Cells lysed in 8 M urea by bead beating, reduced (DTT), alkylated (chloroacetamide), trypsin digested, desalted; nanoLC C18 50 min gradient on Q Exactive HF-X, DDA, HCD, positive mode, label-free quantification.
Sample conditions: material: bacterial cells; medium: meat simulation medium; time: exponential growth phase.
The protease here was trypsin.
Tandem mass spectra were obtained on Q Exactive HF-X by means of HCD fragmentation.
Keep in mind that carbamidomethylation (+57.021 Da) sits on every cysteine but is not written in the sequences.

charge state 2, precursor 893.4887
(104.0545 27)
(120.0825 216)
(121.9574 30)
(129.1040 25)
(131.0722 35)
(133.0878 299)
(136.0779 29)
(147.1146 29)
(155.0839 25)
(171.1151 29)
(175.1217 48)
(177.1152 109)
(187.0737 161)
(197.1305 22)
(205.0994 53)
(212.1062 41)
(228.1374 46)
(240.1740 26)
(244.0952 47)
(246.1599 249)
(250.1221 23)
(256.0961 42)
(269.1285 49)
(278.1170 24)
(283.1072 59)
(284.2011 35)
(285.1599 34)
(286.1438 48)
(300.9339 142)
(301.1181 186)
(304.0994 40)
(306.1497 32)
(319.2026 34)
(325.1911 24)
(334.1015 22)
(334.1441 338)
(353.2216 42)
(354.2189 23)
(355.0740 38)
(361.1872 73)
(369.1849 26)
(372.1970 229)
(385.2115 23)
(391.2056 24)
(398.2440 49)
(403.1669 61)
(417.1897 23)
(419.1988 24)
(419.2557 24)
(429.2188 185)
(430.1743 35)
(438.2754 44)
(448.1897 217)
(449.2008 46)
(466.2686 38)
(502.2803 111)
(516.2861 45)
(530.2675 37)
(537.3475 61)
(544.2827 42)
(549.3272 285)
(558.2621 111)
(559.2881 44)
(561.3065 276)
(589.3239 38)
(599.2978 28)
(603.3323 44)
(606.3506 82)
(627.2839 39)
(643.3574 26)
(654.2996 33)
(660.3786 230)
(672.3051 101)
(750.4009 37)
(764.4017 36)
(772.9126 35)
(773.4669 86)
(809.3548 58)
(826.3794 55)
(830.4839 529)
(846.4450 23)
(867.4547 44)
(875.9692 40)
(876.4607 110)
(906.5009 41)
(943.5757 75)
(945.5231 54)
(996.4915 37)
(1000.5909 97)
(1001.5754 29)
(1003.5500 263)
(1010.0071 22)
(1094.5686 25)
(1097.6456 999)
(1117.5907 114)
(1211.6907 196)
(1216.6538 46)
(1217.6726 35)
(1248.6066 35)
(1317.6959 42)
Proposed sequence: QIFGENPGLGLVLSDAR
Probability correct: 75%
Other possibilities: QIFADNPGLGLVLSDAR, 25%
More than one sequence is compatible with the scan.
Measured neutral mass: 1784.963 Da
Marked peaks (best match):
ion	m/z
y11	1097.6456
y8	830.4839
FGE internal	334.1441
y11²⁺	549.3272
y5	561.3065
y2	246.1599
y6	660.3786
b3-NH3	372.1970
FGEN internal	448.1897
imm F	120.0825
y12	1211.6907
GEN internal	301.1181
b4-NH3	429.2188
GE internal	187.0737
b5-NH3	558.2621
b6-NH3	672.3051
y10	1000.5909
y7	773.4669
y12²⁺	606.3506
y9	943.5757
y3	361.1872
PGLGLV internal	537.3475
GEN-H2O internal	283.1072
b8-NH3	826.3794
FG internal	205.0994
NPG internal	269.1285
y1	175.1217
EN internal	244.0952
GLG internal	228.1374
PGLGL internal	438.2754
y5-NH3	544.2827
NP internal	212.1062
b10-NH3	996.4915
y15-NH3²⁺	764.4017
LGL internal	284.2011
y15²⁺	772.9126
GL internal	171.1151
y6-NH3	643.3574
PG internal	155.0839
PGLG internal	325.1911